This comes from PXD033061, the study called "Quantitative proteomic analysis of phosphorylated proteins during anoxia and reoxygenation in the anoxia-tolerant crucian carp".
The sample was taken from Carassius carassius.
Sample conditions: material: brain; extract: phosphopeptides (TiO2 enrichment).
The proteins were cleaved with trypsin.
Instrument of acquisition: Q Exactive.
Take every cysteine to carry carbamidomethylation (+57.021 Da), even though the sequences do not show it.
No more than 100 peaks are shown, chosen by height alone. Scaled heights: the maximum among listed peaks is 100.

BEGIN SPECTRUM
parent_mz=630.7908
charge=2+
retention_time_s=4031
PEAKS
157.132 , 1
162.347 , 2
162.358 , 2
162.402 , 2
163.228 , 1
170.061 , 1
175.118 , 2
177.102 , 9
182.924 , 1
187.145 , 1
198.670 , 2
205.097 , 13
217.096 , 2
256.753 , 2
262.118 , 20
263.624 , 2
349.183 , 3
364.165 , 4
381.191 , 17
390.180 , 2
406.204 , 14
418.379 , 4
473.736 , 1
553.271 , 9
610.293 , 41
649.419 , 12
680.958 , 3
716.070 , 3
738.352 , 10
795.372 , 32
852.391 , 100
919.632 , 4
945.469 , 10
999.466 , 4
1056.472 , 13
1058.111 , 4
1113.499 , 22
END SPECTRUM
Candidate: FGGFGGQGFGSSR
Reliability: 99%
Modifications: none
Molecular formula: C56H77N17O17
Theoretical neutral mass: 1259.5683 Da
Intensity explained: 78%
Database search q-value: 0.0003
Neutral mass: 1259.567 Da
Order not shown by the fragments: none
Peak annotations:
852.391  y9
610.293  y6
795.372  y8
1113.499  y12
262.118  b3
406.204  y4
205.097  b2
1056.472  y11
738.352  y7
177.102  a2
553.271  y5
999.466  y10
349.183  y3
175.118  y1